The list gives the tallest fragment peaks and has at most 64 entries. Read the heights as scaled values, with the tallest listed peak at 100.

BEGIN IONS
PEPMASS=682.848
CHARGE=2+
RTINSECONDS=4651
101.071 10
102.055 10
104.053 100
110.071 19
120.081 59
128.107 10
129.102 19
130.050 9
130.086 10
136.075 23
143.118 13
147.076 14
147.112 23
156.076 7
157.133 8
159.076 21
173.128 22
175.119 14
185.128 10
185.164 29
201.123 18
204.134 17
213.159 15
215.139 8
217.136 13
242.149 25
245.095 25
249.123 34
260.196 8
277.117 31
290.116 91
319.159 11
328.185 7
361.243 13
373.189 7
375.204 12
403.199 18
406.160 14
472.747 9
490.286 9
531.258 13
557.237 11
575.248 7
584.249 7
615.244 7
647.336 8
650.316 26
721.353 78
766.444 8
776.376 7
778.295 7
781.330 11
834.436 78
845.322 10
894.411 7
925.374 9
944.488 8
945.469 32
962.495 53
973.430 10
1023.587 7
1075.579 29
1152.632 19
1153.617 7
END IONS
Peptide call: TGMLQIAC(cam)ETIK
Certainty: very strong, 99%
Monoisotopic mass: 1363.6840 Da
Share of listed intensity explained: 57%
Bonds covered: 10 of 11
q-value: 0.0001
Observed mass: 1363.681 Da
Residues the ladder does not order: T1-G2
Matched peaks:
- 101.071: imm. Q
- 102.055: imm. E
- 104.053: imm. M
- 129.102: y1-18
- 130.086: y1-17
- 147.112: y1
- 157.133: int(IA-28)
- 159.076: b2
- 185.128: int(IA)
- 215.139: int(TI)
- 242.149: int(LQ)
- 260.196: y2
- 290.116: b3
- 361.243: y3
- 373.189: int(MLQ)
- 375.204: a4
- 403.199: b4
- 472.747: y8-18(2+)
- 490.286: y4
- 531.258: b5
- 650.316: y5
- 721.353: y6
- 834.436: y7
- 944.488: y8-18
- 945.469: y8-17
- 962.495: y8
- 1075.579: y9

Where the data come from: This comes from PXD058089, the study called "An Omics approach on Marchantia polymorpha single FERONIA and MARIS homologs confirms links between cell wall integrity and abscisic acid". The biological source of the sample is Marchantia polymorpha. The protease used was trypsin. Run on Q Exactive Plus, fragmented with HCD.